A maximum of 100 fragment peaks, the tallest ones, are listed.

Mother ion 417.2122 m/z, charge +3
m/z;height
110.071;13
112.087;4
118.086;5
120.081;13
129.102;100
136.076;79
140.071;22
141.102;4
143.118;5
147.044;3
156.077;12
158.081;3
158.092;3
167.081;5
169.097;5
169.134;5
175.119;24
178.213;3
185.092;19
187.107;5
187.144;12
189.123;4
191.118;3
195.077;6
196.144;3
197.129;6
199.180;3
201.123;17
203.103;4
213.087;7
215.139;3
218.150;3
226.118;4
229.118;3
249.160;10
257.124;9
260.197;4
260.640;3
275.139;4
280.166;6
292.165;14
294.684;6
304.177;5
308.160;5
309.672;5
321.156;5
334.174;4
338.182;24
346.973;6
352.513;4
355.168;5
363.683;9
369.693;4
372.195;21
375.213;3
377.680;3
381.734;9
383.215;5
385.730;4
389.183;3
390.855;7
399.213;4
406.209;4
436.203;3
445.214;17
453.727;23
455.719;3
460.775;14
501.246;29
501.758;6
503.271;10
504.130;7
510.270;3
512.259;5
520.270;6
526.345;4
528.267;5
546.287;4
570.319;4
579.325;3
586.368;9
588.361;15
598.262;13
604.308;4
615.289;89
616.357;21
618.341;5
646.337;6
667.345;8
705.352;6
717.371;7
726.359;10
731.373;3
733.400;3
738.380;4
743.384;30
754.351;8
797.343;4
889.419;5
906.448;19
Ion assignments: {"615.29": "y4", "136.08": "immonium Y", "743.38": "y5", "501.25": "y3", "338.18": "y2", "175.12": "y1", "453.73": "y6^2", "372.20": "y5^2", "906.45": "y6", "445.21": "y6-NH3^2", "292.17": "int(YK)", "598.26": "y4-NH3", "187.14": "int(TI-CO)", "726.36": "y5-NH3", "363.68": "y5-NH3^2", "213.09": "b2-H2O", "197.13": "int(TI-H2O)", "501.76": "y7-NH3^2", "889.42": "y6-NH3", "321.16": "y2-NH3", "406.21": "int(YKN)", "203.10": "a2", "112.09": "immonium R-NH3", "158.09": "y1-NH3", "510.27": "y7^2", "731.37": "b6-H2O", "215.14": "int(TI)"}
Sequence: ETIYKNYYR, 0.99
Error: +0.7 ppm
Bonds covered: 7 of 8
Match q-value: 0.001
Protein: 7SK snRNA methylphosphate capping enzyme (MEPCE, Q7L2J0)
Taxon: Homo sapiens
Stretches of unproven order: E1-T2

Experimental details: The sample comes from Homo sapiens. Conditions of this sample: extract: HLA-I bound peptides (immunoprecipitation). There was no protease digestion in this experiment. Run on Orbitrap Fusion Lumos, fragmented with HCD.